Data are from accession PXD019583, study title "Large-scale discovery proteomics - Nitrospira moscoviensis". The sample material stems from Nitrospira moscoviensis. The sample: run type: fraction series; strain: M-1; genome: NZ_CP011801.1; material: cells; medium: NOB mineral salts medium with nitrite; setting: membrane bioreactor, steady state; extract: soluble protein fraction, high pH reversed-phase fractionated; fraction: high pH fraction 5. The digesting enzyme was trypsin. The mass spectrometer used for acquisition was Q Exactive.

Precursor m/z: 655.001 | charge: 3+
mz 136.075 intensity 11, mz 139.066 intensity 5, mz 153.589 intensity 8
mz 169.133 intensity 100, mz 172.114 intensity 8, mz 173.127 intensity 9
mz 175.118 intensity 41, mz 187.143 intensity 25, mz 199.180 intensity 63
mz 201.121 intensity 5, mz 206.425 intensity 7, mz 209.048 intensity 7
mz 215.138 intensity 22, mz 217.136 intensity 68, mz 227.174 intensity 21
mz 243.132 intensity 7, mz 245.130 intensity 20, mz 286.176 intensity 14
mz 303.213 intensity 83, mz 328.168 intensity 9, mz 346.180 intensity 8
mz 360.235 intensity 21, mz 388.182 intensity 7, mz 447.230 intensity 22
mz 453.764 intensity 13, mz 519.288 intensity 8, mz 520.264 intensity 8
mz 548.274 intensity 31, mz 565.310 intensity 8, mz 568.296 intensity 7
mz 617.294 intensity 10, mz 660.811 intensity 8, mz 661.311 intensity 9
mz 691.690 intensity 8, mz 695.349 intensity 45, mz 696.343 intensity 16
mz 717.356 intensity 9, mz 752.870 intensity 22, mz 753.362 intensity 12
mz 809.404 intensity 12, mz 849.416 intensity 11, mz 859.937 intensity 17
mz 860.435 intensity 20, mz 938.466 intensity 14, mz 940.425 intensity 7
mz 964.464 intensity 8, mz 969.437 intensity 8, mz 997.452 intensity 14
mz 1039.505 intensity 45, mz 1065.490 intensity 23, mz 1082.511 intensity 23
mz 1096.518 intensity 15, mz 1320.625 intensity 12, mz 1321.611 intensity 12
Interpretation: IMTIAISH[Carbamidomethyl]VEYETDKR
Certainty: moderate, 75%
Not ruled out: IMTIAISHVE[Carbamidomethyl]YETDKR, very low, 5%; IMTIAISHVEYE[Carbamidomethyl]TDKR, very low, 5%
From protein: Elongation factor Tu (tufB, A0A0K2G9S8) | Position in protein: 65-80 | Species: Nitrospira moscoviensis
Fragment matches, assuming the first: 136.08 -> Y immonium | 175.12 -> y_1+ | 217.14 -> a_2+ | 245.13 -> b_2+ | 286.18 -> int(TIA) | 303.21 -> y_2+ | 328.17 -> b_3-H2O+ | 346.18 -> b_3+ | 519.29 -> y_4+ | 520.26 -> y_8++ | 617.29 -> y_9++ | 660.81 -> y_10++ | 661.31 -> y_10++ isotope | 717.36 -> y_11++ | 752.87 -> y_12++ | 809.40 -> y_13++ | 859.94 -> y_14++ | 860.44 -> y_14++ isotope | 940.43 -> y_7+ | 1039.51 -> y_8+ | 1320.63 -> y_10+